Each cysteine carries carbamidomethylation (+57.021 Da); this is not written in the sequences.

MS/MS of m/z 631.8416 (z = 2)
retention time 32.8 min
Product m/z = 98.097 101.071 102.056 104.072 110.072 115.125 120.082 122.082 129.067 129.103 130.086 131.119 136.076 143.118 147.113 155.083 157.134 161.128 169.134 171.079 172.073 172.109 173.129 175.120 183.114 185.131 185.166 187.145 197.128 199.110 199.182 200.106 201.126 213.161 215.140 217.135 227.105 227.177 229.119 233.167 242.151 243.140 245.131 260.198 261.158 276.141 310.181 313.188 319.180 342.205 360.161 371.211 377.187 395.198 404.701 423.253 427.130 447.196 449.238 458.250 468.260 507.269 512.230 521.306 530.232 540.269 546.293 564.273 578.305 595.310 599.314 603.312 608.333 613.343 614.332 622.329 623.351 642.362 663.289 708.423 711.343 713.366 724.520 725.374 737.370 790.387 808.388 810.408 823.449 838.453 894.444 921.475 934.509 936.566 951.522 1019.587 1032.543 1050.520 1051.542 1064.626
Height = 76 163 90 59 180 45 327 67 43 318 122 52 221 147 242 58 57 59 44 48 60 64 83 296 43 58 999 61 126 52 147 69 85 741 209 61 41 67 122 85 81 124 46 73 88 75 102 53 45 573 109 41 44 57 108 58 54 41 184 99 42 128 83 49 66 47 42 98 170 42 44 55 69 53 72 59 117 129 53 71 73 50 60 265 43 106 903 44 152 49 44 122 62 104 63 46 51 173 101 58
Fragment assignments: 102.056: immonium E, 120.082: immonium F, 129.103: y1-H2O, 130.086: y1-NH3, 147.113: y1, 185.166: a2, 201.126: internal-VE-CO, 213.161: b2, 217.135: internal-PF-CO, 229.119: internal-VE, 245.131: internal-PF, 261.158: y2, 342.205: b3, 360.161: internal-PFN(deam), 404.701: y7(2+), 449.238: y4, 564.273: y5, 711.343: y6, 790.387: y7-H2O, 808.388: y7, 921.475: y8, 1050.520: y9
Proposed peptides: {"IVEIPFN(deam)STNK": "98%"}
Modifications: deamidation on N7 | Molecular formula: C57H91N13O19 | Calculated monoisotopic mass: 1261.6554 Da | Explained intensity: 47% | Backbone bonds with an ion: 8 of 10 | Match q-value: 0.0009 | Protein match: Sodium/potassium-transporting ATPase subunit alpha-1 (ATP1A1, P05023) | Taxon: Homo sapiens | Neutral mass: 1261.669 Da | Order not shown by the fragments: I1-V2, S8-T9

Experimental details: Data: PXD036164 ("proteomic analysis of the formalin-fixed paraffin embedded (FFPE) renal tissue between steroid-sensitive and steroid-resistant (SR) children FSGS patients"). The sample derives from Homo sapiens. Peptides were produced with trypsin as the protease. Fragmentation was carried out by HCD, with Q Exactive HF as the instrument.